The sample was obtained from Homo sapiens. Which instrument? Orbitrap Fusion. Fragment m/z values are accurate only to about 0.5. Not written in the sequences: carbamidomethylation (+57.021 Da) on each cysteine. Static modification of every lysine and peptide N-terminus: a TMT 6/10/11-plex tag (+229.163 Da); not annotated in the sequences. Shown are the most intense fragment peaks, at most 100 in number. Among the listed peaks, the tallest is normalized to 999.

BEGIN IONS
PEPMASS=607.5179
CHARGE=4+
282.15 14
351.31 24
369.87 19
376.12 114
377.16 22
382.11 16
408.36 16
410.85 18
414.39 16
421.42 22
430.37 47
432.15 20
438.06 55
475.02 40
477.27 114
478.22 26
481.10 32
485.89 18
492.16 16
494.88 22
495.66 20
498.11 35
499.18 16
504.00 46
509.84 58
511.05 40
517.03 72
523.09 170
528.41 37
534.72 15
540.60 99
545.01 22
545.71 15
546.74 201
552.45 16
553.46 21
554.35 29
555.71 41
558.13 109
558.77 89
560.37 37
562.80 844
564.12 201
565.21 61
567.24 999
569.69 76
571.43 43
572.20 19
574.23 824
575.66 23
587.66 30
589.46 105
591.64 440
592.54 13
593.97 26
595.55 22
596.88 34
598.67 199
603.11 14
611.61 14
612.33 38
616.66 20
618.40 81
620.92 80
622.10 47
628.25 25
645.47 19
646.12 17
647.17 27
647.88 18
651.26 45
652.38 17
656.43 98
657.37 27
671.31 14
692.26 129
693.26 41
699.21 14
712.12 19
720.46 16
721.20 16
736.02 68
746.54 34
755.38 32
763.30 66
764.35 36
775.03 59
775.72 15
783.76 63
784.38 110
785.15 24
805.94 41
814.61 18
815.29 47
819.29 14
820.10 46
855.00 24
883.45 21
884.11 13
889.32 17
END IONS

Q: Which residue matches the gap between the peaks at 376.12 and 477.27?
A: Peak-to-peak difference 101.15; matches threonine (T), residue mass 101.05.

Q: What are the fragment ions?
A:
  376.12 y1
  477.27 y2
  564.12 y3
  620.92 y9(2+)
  656.43 y10(2+)
  692.26 b4
  763.30 b5
  558.77 b8(2+)
  883.45 b15-H3PO4(2+)
  618.40 b16-H3PO4(3+)
  478.22 y2+i
  565.21 y3+i
  693.26 b4+i

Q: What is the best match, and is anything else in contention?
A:
- M[+15.9949]ADEAGS[+79.9663]EADHEGTHSTK | 99%

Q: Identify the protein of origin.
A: Fibrinogen alpha chain (FGA, P02671), residues 603 to 620.

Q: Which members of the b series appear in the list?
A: b4, b5 and b8.

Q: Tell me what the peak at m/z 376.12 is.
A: The ion y1 gives the peak at m/z 376.12; it corresponds to the last residue (K), charge 1+.